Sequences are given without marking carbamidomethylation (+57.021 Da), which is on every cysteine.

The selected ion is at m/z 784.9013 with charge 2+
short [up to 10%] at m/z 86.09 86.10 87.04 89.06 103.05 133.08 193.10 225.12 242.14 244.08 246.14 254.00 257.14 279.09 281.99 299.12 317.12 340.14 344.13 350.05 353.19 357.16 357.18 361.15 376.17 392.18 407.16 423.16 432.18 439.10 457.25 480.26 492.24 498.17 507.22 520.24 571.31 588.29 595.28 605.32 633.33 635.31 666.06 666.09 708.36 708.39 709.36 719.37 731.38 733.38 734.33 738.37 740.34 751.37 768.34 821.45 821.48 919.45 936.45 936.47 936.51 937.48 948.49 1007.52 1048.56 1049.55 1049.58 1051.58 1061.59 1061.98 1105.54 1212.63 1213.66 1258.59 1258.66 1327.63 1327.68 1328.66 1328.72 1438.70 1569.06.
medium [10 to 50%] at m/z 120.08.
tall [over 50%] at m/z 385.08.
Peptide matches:
- LQDYIDLLDSFAR 99%
Modifications: none
Molecular formula: C71H109N17O23
Theoretical neutral mass: 1567.7882 Da
Error: -0.1 ppm
Intensity explained: 19%
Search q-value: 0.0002
Residues the ladder does not order: L1-Q2, S10-R13
Annotated peaks:
480.26 y4
595.28 y5
708.36 y6
821.45 y7
936.47 y8
1049.55 y9
1212.63 y10
1327.63 y11
357.18 b3
520.24 b4
633.33 b5
919.45 y8-17
1438.70 y12-17
719.37 y12-18^2
492.24 a4
86.10 L/I immonium

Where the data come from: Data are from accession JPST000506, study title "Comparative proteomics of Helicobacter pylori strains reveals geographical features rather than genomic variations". Conditions of this sample: organism: Helicobacter pylori. Digest: trypsin.